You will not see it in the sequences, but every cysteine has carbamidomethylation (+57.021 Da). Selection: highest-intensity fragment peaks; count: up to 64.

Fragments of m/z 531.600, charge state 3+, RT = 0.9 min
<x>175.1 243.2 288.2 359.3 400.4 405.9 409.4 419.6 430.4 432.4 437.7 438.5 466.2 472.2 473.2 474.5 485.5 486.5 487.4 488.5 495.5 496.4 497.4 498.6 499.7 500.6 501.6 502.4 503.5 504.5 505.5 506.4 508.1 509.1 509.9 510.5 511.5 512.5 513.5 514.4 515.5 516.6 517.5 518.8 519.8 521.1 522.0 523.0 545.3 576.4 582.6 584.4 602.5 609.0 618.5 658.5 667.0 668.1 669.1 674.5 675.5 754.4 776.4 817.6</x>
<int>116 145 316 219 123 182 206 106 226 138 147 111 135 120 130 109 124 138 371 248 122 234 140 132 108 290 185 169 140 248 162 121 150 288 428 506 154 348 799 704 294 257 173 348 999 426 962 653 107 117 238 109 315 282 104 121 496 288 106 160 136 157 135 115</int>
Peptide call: LEEGM(ox)SLSQATALAR
Estimated confidence: very high, 99%
Modifications: oxidation on M5
Molecular formula: C65H113N19O25S
Cleavages seen: 9 of 14
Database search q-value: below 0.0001
Peak annotations:
mz,ion
175.1,y1+
243.2,b2+
359.3,y3+
409.4,y8++
430.4,y4+
432.4,b8++
487.4,b9-H2O++
496.4,b9++
576.4,b5+
582.6,b11++ or y11++
584.4,y6-H2O+
602.5,y6+
674.5,b13++
776.4,b7+
817.6,y8+

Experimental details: Proteolytic enzyme: trypsin. MS instrument: LTQ Orbitrap Velos. Fragment tolerance: 0.5 m/z.